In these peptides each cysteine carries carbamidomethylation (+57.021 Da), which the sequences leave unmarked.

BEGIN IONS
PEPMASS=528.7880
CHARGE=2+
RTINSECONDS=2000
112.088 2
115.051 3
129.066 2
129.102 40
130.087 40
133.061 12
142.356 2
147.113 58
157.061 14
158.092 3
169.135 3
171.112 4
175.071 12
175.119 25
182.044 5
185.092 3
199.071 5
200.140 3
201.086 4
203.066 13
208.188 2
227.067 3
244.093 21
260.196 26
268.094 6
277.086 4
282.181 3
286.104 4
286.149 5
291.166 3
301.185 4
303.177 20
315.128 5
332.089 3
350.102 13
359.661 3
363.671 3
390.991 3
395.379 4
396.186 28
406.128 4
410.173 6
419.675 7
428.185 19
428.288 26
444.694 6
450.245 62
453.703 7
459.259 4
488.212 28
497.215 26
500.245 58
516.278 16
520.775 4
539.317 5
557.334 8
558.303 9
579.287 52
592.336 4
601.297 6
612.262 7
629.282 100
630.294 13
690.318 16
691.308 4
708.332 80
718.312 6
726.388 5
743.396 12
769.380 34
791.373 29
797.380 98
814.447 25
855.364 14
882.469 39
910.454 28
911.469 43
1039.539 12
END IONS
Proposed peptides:
1. RVEDEPAIK (good, 95%)
Formula: C45H77N13O16
Theoretical neutral mass: 1055.5611 Da
Mass error: +0.3 ppm
Share of listed intensity explained: 49%
Cleavages seen: 5 of 8
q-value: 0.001
Source protein: Dynein-1, subspecies f (Dhc98D, Q9VAV5)
Protein's organism: Drosophila melanogaster
Residues whose order the peaks leave open: R1-D4
Fragment assignments: 112.088 = imm(R-NH3), 129.102 = y1-H2O, 130.087 = y1-NH3, 147.113 = y1, 260.196 = y2, 282.181 = internal-PAI, 363.671 = b6++, 428.288 = y4, 500.245 = b4, 539.317 = y5-H2O, 557.334 = y5, 601.297 = a5, 612.262 = b5-NH3, 629.282 = b5, 708.332 = b6-H2O, 769.380 = a7, 797.380 = b7, 882.469 = y8-H2O, 910.454 = b8
Apparently also in the isolation window: SDM(ox)EEFQR (2+, m/z 529.22): 175.119 = y1, 203.066 = b2, 303.177 = y2, 350.102 = b3, 450.245 = y3, 579.287 = y4, 855.364 = y6

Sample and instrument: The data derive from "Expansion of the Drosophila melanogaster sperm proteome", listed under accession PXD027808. The biological source of the sample is Drosophila melanogaster. Recorded for this sample: strain: w1118; material: sperm from seminal vesicles; time: 7 days old; medium: cornmeal medium. Digestion of the proteins employed trypsin. Tandem mass spectra were obtained on Q Exactive.